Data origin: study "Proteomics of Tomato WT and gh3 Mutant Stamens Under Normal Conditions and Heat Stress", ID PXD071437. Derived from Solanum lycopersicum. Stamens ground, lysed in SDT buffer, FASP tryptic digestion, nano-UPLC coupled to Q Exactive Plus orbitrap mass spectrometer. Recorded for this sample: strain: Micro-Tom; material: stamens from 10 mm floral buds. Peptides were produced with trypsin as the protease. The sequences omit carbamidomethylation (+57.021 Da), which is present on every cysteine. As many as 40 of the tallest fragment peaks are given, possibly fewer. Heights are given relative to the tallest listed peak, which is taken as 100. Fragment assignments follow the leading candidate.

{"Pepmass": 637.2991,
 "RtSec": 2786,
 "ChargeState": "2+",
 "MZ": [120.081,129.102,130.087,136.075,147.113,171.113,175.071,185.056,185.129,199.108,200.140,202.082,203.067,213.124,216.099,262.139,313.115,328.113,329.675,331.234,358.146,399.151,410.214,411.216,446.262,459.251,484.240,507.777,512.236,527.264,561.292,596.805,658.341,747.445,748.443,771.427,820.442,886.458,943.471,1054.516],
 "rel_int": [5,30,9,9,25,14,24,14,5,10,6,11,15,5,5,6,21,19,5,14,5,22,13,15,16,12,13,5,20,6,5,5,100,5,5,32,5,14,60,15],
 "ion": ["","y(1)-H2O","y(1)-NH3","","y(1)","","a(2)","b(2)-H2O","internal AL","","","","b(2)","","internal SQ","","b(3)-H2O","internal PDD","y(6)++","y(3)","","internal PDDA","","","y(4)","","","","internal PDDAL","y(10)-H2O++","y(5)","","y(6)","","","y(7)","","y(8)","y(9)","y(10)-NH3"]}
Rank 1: DSQGDLPDDALK
Reliability: very strong
Modifications: none | Chemical formula: C52H84N14O23 | Error: +0.2 ppm | Intensity explained: 76% | Cleavages seen: 9 of 11 | From protein: Methyltransferase PMT27 (A0A3Q7F9C1) | Measured neutral mass: 1272.584 Da